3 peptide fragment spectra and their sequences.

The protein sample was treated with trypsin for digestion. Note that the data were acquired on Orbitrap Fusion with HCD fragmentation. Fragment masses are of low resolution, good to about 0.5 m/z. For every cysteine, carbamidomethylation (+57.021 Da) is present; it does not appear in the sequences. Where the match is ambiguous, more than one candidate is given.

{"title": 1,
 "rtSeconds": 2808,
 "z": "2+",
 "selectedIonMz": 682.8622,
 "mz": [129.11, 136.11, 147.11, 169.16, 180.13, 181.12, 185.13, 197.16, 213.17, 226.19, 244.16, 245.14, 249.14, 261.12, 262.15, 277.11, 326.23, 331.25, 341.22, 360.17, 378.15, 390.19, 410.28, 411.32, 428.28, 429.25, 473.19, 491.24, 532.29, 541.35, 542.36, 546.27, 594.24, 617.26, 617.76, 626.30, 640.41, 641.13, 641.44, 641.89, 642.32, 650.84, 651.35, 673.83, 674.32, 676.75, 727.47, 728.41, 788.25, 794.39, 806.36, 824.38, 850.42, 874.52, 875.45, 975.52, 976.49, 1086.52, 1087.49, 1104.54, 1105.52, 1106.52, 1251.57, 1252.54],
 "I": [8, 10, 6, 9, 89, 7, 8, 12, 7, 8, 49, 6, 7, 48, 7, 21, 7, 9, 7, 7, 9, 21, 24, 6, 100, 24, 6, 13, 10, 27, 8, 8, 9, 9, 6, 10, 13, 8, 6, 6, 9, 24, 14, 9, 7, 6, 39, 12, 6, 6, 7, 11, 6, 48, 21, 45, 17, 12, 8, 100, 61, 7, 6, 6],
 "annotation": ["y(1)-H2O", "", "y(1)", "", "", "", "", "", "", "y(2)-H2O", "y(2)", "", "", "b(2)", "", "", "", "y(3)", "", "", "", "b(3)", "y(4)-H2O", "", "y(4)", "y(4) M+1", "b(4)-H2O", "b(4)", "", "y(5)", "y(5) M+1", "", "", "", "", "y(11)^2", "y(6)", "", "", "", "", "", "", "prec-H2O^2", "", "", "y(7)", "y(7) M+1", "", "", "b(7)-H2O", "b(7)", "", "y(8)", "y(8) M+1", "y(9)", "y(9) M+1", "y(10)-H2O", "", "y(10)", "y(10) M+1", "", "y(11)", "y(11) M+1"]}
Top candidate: IM(+15.99)ETFSVIPSPK
ID confidence: 99%
Calculated mass: 1363.7057 Da
Bond coverage: 11 of 11
Measured neutral mass: 1363.710 Da

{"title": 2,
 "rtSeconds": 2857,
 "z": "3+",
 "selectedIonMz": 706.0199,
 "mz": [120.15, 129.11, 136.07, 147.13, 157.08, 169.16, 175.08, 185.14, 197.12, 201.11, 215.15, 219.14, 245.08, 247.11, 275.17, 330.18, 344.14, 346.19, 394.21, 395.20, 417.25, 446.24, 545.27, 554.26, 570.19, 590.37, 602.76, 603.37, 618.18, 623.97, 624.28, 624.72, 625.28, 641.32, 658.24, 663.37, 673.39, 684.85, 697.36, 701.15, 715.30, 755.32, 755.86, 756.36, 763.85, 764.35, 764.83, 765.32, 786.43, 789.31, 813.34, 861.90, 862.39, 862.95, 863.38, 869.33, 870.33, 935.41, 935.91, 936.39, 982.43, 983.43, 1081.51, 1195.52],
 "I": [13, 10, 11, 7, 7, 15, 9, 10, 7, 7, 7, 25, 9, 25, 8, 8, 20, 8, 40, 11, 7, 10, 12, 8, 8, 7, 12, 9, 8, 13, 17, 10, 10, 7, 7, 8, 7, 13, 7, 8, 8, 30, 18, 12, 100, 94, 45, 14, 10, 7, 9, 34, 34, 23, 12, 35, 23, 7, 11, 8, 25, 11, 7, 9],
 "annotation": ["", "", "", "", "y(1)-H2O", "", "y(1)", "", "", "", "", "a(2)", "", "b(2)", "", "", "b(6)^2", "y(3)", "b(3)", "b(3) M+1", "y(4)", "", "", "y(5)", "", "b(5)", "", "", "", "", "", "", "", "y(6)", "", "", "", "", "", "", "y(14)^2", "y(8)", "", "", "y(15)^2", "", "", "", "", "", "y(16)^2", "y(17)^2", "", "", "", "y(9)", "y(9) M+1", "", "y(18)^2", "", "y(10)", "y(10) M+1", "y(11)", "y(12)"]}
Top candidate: FVM(+15.99)PVPSFNVINGGSHAGNR
ID confidence: 99%
Calculated mass: 2115.0320 Da
Bond coverage: 15 of 19
Measured neutral mass: 2115.038 Da

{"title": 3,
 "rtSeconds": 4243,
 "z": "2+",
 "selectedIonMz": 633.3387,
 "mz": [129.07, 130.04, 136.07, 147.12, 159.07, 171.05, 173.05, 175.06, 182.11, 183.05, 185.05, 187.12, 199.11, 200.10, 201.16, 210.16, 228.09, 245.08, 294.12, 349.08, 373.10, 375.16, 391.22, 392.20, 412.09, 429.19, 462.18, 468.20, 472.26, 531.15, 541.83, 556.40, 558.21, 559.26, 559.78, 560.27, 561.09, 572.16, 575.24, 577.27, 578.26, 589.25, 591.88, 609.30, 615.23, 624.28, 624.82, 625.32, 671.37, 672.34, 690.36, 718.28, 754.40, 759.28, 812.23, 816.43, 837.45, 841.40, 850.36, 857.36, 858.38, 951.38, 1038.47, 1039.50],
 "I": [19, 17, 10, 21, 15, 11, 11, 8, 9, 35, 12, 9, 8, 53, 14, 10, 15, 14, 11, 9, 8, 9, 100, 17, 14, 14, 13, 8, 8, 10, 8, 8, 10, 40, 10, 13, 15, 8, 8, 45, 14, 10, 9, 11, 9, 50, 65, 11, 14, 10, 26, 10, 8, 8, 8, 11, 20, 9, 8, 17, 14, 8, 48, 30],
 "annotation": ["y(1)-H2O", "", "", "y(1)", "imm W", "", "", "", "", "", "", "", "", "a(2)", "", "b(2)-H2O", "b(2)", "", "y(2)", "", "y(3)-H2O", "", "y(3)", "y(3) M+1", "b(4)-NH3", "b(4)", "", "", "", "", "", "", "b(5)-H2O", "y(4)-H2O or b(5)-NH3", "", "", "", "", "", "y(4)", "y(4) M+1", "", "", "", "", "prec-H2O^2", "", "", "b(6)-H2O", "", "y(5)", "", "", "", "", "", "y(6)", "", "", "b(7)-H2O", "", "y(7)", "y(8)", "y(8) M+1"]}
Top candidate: QVSNFLWPFK
ID confidence: 99%
Calculated mass: 1264.6604 Da
Bond coverage: 8 of 9
Measured neutral mass: 1264.663 Da